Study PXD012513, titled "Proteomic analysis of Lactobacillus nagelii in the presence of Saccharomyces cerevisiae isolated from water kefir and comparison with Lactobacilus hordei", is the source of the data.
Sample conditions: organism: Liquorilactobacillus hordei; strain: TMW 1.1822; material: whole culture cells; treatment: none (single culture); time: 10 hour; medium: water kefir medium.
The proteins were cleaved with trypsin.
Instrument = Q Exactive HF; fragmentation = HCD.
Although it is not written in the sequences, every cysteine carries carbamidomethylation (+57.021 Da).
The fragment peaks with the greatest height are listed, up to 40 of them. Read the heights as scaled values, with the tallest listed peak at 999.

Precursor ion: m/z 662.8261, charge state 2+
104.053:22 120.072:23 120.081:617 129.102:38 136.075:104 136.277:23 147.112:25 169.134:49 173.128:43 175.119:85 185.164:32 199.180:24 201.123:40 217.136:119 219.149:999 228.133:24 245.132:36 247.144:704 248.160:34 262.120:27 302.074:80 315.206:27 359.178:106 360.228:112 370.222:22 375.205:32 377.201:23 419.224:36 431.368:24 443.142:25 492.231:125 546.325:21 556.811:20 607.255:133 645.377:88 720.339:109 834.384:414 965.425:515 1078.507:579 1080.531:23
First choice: FVIMNLDDETK, 0.99
Modifications: none | Mass error: -0.3 ppm | Explained intensity: 83% | Bond coverage: 9 of 10 | Protein match: Valine--tRNA ligase (valS, A0A3Q8CCW3) | Location: 602-612 | Protein's organism: Liquorilactobacillus hordei
Ion assignments:
imm(M) 104.053
imm(F) 120.081
y1-18 129.102
y1 147.112
int(IM-28) 217.136
a2 219.149
int(NL) 228.133
int(IM) 245.132
b2 247.144
y2 248.160
b3 360.228
y3 377.201
y4 492.231
y5 607.255
y6 720.339
y7 834.384
y8 965.425
y9 1078.507